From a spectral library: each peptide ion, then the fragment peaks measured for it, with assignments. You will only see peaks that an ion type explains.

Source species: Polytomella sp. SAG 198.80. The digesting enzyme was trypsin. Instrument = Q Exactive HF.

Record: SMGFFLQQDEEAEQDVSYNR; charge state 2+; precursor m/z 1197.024
    120.0807 ... 2 imm F
    175.1197 ... 2 y1
    205.0974 ... 1 int GF
    219.0808 ... 1 b2
    276.1021 ... 4 b3
    289.1604 ... 3 y2
    352.1659 ... 4 int GFF
    405.1625 ... 3 b4-H2O
    452.2218 ... 6 y3
    539.2574 ... 27 y4
    638.3228 ... 41 y5
    665.3017 ... 7 b6-H2O
    753.3502 ... 9 y6
    881.4095 ... 19 y7
    1010.4554 ... 18 y8
    1081.4824 ... 32 y9
    1210.5231 ... 25 y10
    1339.5823 ... 35 y11
    1454.5884 ... 100 y12
    1565.6292 ... 37 y13-NH3
    1582.6359 ... 79 y13
    1693.6835 ... 41 y14-NH3
    1710.7097 ... 77 y14
Conf.: secure, 99%

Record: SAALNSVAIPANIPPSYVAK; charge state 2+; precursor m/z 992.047
    230.1124 ... 3 b3
    283.1380 ... 2 int PAN
    343.1957 ... 1 b4
    372.1857 ... 1 int NSVA
    396.2229 ... 3 int IPAN
    439.2268 ... 1 b5-H2O
    445.2070 ... 3 int PPSY
    457.2356 ... 1 b5
    493.2743 ... 2 int PANIP
    526.2615 ... 3 b6-H2O
    544.2763 ... 10 b6
    615.3088 ... 5 int PPSYVA
    625.3148 ... 3 b7-H2O
    664.3607 ... 2 y6
    697.3510 ... 6 b8-NH3
    714.3901 ... 3 b8
    743.3997 ... 7 y7-H2O
    761.4154 ... 100 y7
    874.5034 ... 8 y8
    971.5349 ... 4 y9-NH3
    1156.6302 ... 89 y11
    1269.6915 ... 10 y12
    1340.7391 ... 13 y13
Conf.: secure, 99%